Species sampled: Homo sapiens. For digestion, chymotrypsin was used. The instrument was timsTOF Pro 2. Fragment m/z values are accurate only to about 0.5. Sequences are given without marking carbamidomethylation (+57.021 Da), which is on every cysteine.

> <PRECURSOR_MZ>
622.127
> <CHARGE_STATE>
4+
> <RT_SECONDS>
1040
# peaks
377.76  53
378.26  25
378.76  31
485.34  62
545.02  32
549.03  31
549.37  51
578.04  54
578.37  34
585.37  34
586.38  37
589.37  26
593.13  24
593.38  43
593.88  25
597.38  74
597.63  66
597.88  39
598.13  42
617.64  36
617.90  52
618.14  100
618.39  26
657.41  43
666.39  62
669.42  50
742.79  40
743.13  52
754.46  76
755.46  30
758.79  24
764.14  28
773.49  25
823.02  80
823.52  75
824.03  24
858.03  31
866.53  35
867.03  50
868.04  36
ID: VPSEKKVAIIRTPPKSPATPKQL
Confidence in the match: 90%
Modified residues: none
Formula: C113H197N31O31
Calculated mass: 2484.4792 Da
Explained intensity: 28%
Cleavages seen: 7 of 22
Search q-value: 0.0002
From protein: Microtubule-associated protein 2 (MAP2, P11137)
Measured neutral mass: 2484.479 Da
Order not fixed by the main ion series: V1-P2, S3-K6, V7-K15, P20-L23
Assignments: 485.34 -> y4, 586.38 -> y5, 617.90 -> prec-18(4+), 657.41 -> y6, 669.42 -> b6, 754.46 -> y7, 755.46 -> y7 iso1, 764.14 -> y21(3+), 823.02 -> b15(2+), 866.53 -> b16(2+)